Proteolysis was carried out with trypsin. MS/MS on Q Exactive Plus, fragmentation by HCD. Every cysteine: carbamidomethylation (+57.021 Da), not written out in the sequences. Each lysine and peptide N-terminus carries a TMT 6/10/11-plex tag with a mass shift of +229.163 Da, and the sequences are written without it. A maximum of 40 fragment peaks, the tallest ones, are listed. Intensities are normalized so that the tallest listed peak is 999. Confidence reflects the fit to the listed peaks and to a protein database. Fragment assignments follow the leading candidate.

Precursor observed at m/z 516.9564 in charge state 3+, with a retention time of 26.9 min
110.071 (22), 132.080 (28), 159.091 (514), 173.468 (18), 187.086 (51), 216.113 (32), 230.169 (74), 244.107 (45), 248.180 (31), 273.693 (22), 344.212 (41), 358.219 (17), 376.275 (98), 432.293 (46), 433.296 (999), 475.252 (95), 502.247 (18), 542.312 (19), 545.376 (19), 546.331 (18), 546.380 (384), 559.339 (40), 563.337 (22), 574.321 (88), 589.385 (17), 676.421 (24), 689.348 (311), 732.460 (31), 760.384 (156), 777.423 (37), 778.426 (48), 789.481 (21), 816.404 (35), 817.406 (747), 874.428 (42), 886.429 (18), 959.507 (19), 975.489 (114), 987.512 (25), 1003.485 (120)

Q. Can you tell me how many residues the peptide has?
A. 10 amino acid residues.

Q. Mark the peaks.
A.
| m/z | ion |
|---|---|
| 159.09 | immonium W |
| 216.11 | int(GW-CO) |
| 230.17 | intact tag |
| 244.11 | int(GW) |
| 273.69 | y3++ |
| 344.21 | b1 |
| 358.22 | y4-NH3++ |
| 376.28 | y1 |
| 433.30 | y2 |
| 475.25 | b2 |
| 546.33 | a3 |
| 546.38 | y3 |
| 574.32 | b3 |
| 689.35 | b4 |
| 732.46 | y4 |
| 760.38 | b5 |
| 789.48 | y5 |
| 817.41 | b6 |
| 975.49 | a7 |
| 1003.49 | b7 |

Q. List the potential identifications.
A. NMVDAGWLGK 0.99

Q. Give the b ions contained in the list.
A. b1, b2, b3, b4, b5, b6 and b7.